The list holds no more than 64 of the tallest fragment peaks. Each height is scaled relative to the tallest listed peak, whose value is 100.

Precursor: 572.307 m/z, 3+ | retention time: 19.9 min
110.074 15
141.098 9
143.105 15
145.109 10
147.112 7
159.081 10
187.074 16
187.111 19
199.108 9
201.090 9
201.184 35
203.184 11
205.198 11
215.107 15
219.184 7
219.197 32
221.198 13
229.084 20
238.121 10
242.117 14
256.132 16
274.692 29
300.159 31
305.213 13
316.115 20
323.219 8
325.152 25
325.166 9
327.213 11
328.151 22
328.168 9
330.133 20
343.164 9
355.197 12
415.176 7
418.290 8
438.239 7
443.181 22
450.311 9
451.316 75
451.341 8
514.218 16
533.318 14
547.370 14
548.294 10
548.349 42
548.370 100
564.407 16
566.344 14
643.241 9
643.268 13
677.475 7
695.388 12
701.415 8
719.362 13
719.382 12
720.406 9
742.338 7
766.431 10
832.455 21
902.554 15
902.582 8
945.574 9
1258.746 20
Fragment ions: 451.316: y1; 548.370: y2; 274.692: y2^2; 902.554: y6; 229.084: b2; 328.151: b3; 443.181: b4; 514.218: b5; 643.268: b6; 742.338: b7; 201.090: a2; 300.159: a3; 238.121: int PTG-H2O; 256.132: int PTG; 316.115: int DAE; 330.133: int DVD; 305.213: cleaved tag
Putative peptide: [Acetyl]-ADVDAEVAPTGVPK[iTRAQ8plex]
Assignment confidence: 0.99
Molecular formula: C68[13C]7H123N18[15N]O26
Theoretical neutral mass: 1713.9092 Da
Taxon: Arachis hypogaea
Order not shown by the fragments: A1-D2, P9-V12

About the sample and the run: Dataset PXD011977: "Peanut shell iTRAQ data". Sample organism: Arachis hypogaea. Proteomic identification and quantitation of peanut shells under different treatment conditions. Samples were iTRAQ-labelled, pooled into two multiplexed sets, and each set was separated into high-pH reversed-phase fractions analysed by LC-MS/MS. Sample details: run type: fraction series; material: shell; extract: high-pH reversed-phase peptide fraction; itraq channels: mixed treatment conditions. Cleaved with trypsin. Spectrometer: TripleTOF 5600.